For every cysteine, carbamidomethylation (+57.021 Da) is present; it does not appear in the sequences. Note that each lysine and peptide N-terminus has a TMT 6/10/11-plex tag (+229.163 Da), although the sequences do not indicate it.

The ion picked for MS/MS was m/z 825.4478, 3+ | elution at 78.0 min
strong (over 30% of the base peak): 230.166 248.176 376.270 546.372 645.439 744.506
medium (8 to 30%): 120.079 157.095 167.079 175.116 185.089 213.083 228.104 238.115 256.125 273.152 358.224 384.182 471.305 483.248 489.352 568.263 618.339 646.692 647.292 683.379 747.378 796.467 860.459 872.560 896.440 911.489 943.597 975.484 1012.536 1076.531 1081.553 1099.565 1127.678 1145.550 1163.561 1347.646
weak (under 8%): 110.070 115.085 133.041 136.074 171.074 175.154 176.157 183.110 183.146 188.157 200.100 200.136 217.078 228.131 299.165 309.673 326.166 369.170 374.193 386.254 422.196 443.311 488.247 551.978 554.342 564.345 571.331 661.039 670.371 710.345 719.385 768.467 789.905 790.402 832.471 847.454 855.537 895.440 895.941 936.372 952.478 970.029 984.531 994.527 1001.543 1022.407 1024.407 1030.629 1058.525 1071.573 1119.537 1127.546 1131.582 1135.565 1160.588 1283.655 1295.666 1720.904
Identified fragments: 157.095 VG internal | 167.079 SP-H2O internal | 185.089 SP internal | 200.100 AQ internal | 200.136 QV-CO internal | 217.078 DT internal | 228.131 QV internal | 230.166 cleaved tag | 238.115 PSA-H2O internal | 256.125 PSA internal | 299.165 AQV internal | 358.224 b1 | 369.170 SPSP internal | 376.270 y1 | 384.182 PSAQ internal | 443.311 a2 | 471.305 b2 | 483.248 PSAQV internal | 489.352 y2 | 546.372 y3 | 554.342 b3-CH4SO | 564.345 y9^2 | 568.263 PSPSAQ internal | 618.339 b3 | 645.439 y4 | 683.379 b4-CH4SO | 719.385 a4 | 744.506 y5 | 747.378 b4 | 796.467 b5-CH4SO | 832.471 a5 | 855.537 y6-NH3 | 860.459 b5 | 872.560 y6 | 911.489 b6-CH4SO | 943.597 y7 | 975.484 b6 | 1012.536 b7-CH4SO | 1030.629 y8 | 1058.525 b7-H2O | 1076.531 b7 | 1099.565 b8-CH4SO | 1127.678 y9 | 1135.565 a8 | 1145.550 b8-H2O | 1163.561 b8 | 1283.655 b10-CH4SO | 1347.646 b10
Interpretation: QLM[Oxidation]ELDTSPSPSAQVVGLK
Assignment confidence: 99%
Next best: none in contention
PTMs: oxidation on M3 | Explained intensity: 72% | Bond coverage: 17 of 18 | Precursor neutral mass: 2473.322 Da

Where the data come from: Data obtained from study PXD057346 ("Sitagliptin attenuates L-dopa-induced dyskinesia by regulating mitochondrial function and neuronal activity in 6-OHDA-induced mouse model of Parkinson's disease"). Sample source (organism): Mus musculus. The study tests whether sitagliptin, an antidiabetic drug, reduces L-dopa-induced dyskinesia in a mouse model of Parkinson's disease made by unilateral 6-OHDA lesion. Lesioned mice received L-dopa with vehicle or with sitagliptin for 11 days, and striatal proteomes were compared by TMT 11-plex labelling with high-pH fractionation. Conditions of this sample: run type: fraction series; material: striatum; mixed conditions: vehicle + L-dopa and sitagliptin + L-dopa; fraction: fraction 05. The digesting enzyme was trypsin. Instrument = Orbitrap Exploris 240; fragmentation = HCD.